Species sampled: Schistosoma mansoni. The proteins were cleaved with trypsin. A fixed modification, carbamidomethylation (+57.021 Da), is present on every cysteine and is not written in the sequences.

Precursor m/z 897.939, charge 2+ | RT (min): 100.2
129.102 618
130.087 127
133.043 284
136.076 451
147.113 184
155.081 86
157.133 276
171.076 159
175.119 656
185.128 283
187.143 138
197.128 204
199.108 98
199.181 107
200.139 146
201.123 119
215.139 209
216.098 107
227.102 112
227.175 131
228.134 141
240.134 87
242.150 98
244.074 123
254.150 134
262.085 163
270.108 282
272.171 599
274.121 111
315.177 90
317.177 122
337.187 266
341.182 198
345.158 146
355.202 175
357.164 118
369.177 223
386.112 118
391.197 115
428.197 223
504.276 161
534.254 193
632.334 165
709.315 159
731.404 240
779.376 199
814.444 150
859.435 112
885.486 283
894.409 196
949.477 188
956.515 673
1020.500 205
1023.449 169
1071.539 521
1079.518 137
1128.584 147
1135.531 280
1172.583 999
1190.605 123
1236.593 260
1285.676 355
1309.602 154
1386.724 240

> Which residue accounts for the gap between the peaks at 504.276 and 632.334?
The gap amounts to 128.058; the matching residue is glutamine (Q) at residue mass 128.059.

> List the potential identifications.
ALCTITDAAM(+15.99)VQSIER
Confidence in the match: near certain, 99%
Other candidates: none

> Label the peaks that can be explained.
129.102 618 ?
130.087 127 ?
133.043 284 Imm-C(cam)
136.076 451 ?
147.113 184 ?
155.081 86 ?
157.133 276 a2
171.076 159 ?
175.119 656 y1
185.128 283 b2
187.143 138 ?
197.128 204 ?
199.108 98 ?
199.181 107 ?
200.139 146 ?
201.123 119 ?
215.139 209 ?
216.098 107 ?
227.102 112 ?
227.175 131 ?
228.134 141 ?
240.134 87 ?
242.150 98 ?
244.074 123 ?
254.150 134 ?
262.085 163 ?
270.108 282 ?
272.171 599 ?
274.121 111 ?
315.177 90 ?
317.177 122 ?
337.187 266 ?
341.182 198 ?
345.158 146 b3
355.202 175 ?
357.164 118 ?
369.177 223 ?
386.112 118 ?
391.197 115 ?
428.197 223 b4-H2O
504.276 161 y4
534.254 193 ?
632.334 165 y5
709.315 159 ?
731.404 240 y6
779.376 199 ?
814.444 150 y7-CH4SO
859.435 112 ?
885.486 283 ?
894.409 196 ?
949.477 188 y8
956.515 673 y9-CH4SO
1020.500 205 ?
1023.449 169 ?
1071.539 521 y10-CH4SO
1079.518 137 ?
1128.584 147 ?
1135.531 280 y10
1172.583 999 y11-CH4SO
1190.605 123 ?
1236.593 260 y11
1285.676 355 y12-CH4SO
1309.602 154 ?
1386.724 240 y13-CH4SO

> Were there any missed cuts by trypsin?
No site was missed.

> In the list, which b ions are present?
b2 and b3.

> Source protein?
Coatomer subunit gamma (G4V6J3), residues 133 to 148.

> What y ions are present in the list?
y1, y4, y5, y6, y8, y10 and y11.